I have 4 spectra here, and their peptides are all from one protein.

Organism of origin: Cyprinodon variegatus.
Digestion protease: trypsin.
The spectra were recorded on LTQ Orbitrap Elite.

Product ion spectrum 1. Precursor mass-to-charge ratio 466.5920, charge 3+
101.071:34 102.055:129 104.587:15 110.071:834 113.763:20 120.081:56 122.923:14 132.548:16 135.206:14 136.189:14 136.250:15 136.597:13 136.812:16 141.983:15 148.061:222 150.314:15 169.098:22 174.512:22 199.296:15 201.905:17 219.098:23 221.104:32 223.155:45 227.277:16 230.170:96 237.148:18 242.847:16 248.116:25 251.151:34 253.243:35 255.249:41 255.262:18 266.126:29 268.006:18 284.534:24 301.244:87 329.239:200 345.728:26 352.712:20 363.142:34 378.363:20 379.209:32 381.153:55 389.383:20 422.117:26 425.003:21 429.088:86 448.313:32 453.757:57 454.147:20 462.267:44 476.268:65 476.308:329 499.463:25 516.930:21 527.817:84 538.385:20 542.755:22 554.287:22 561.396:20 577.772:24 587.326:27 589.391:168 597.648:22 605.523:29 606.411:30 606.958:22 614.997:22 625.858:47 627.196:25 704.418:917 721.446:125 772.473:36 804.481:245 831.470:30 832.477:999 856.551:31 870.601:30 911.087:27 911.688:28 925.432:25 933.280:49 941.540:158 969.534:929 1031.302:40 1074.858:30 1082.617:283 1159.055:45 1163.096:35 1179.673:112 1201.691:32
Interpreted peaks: 148.061 is y1 +E, 219.098 is y2 +A, 329.239 is b1 +[TMT6plex]-V, 476.308 is b2 +F, 589.391 is b3 +L, 704.418 is b4 +D, 832.477 is b5 +Q, 969.534 is b6 +H, 1082.617 is b7 +L, 1179.673 is b8 +P, 625.858 is b9++ +A, 476.268 is b6-H2O++, 301.244 is a1, 448.313 is a2, 561.396 is a3, 804.481 is a5, 941.540 is a6, 169.098 is PA internal, 223.155 is HL-CO internal, 251.151 is HL internal, 266.126 is QH internal, 379.209 is QHL internal, 381.153 is DQH internal, 101.071 is imm Q, 102.055 is imm E, 110.071 is imm H, 120.081 is imm F, 230.170 is cleaved tag
Possible sequences:
1. [TMT6plex]-VFLDQHLPAE (99%)

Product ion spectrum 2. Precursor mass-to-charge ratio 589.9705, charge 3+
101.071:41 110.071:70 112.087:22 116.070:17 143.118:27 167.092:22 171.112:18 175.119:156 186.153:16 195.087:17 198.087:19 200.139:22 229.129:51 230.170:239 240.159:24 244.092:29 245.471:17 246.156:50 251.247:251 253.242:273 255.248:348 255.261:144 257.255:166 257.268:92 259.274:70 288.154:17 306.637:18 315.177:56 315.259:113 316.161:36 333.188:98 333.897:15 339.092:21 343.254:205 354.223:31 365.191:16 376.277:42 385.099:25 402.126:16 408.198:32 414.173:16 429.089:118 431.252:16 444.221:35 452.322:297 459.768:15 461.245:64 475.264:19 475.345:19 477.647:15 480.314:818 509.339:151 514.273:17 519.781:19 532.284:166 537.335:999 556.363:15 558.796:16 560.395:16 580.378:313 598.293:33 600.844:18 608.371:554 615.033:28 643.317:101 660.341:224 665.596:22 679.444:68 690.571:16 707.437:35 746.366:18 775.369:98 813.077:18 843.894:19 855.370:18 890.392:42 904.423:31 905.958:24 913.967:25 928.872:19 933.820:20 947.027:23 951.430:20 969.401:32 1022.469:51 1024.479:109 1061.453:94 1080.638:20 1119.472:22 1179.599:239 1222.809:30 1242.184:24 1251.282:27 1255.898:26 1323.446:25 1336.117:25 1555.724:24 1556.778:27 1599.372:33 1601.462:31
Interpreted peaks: 175.119 is y1 +R, 246.156 is y2 +A, 333.188 is y3 +S, 461.245 is y4 +Q, 532.284 is y5 +A, 660.341 is y6 +Q, 775.369 is y7 +D, 890.392 is y8 +D, 1061.453 is y10 +GN, 343.254 is b1 +[TMT6plex]-L, 480.314 is b2 +H, 537.335 is b3 +G, 608.371 is b4 +A, 707.437 is b5 +V, 354.223 is b5++, 229.129 is y2-NH3, 315.177 is y3-H2O, 316.161 is y3-NH3, 444.221 is y4-NH3, 514.273 is y5-H2O, 643.317 is y6-NH3, 315.259 is a1, 452.322 is a2, 509.339 is a3, 580.378 is a4, 679.444 is a5, 143.118 is AV-CO internal, 167.092 is HG-CO internal, 171.112 is AV internal, 195.087 is HG internal, 244.092 is DQ internal, 365.191 is HGAV internal, 402.126 is GNDD internal, 101.071 is imm Q, 110.071 is imm H, 112.087 is imm R-NH3, 230.170 is cleaved tag
Possible sequences:
1. [TMT6plex]-LHGAVGNDDQAQSAR (99%)

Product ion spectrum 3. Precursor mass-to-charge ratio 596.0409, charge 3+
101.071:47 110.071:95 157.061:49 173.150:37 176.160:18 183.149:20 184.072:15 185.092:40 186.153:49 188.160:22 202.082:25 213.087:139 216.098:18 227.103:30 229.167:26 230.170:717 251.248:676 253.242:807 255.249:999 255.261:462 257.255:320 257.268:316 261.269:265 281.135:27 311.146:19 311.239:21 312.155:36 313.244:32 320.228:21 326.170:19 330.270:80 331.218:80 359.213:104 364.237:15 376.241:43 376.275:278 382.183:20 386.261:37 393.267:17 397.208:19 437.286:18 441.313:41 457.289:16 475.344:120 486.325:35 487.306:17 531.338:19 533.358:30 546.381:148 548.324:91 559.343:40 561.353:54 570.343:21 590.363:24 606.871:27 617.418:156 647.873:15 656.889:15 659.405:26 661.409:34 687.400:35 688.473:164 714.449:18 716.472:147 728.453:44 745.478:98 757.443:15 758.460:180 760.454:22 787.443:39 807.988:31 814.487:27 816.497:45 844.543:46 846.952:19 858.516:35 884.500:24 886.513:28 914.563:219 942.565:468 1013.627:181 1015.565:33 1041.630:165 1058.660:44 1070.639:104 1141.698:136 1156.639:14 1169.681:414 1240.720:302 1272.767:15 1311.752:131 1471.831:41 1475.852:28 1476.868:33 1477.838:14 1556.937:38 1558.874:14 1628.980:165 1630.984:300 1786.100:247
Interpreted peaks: 376.275 is y1 +K[TMT6plex], 475.344 is y2 +V, 546.381 is y3 +A, 617.418 is y4 +A, 745.478 is y5 +Q, 844.543 is y6 +V, 1070.639 is y8 +PE, 714.449 is y9++ +K[TMT6plex], 359.213 is b1 +[TMT6plex]-E, 716.472 is b2 +K[TMT6plex], 942.565 is b4 +PE, 1041.630 is b5 +V, 1169.681 is b6 +Q, 1240.720 is b7 +A, 1311.752 is b8 +A, 728.453 is y5-NH3, 647.873 is b8-NH3++, 331.218 is a1, 688.473 is a2, 1141.698 is a6, 590.363 is prec-NH3+++, 1786.100 is prec, 326.170 is PEV internal, 101.071 is imm Q, 230.170 is cleaved tag
Possible sequences:
1. [TMT6plex]-EK[TMT6plex]PEVQAAVK[TMT6plex] (99%)

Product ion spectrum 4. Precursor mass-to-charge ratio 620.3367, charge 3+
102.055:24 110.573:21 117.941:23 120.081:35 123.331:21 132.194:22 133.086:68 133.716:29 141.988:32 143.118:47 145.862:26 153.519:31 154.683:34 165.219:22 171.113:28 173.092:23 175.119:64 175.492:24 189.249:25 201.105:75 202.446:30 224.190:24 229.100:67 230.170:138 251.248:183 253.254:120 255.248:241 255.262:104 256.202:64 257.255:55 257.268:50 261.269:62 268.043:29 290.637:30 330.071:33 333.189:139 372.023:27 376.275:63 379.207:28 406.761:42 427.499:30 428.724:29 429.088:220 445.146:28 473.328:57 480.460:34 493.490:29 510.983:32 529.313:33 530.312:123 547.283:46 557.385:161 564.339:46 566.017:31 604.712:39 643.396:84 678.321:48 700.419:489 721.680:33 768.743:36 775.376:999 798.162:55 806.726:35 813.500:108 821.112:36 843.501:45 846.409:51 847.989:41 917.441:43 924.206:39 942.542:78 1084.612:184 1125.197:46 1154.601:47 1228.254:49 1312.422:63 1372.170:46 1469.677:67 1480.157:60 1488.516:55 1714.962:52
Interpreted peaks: 175.119 is y1 +R, 333.189 is y3 +SA, 547.283 is y5 +VD, 678.321 is y6 +M, 775.376 is y7 +P, 846.409 is y8 +A, 917.441 is y9 +A, 530.312 is b4, 643.396 is b5 +L, 700.419 is b6 +G, 813.500 is b7 +L, 942.542 is b8 +E, 1084.612 is b10 +AA, 143.118 is GL-CO internal, 171.113 is GL internal, 201.105 is PM-CO internal, 229.100 is PM internal, 102.055 is imm E, 230.170 is cleaved tag
Possible sequences:
1. [TMT6plex]-VGSGLGLEAAPMVDSAR (99%)

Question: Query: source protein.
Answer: Apolipoprotein A-II (A0A3Q2DAA4).

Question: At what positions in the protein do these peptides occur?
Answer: LHGAVGNDDQAQSAR (91-105), EKPEVQAAVK (113-122), VGSGLGLEAAPMVDSAR (123-139), VFLDQHLPAE (167-176).

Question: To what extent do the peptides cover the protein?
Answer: In residues: 52 of 176, or 30%.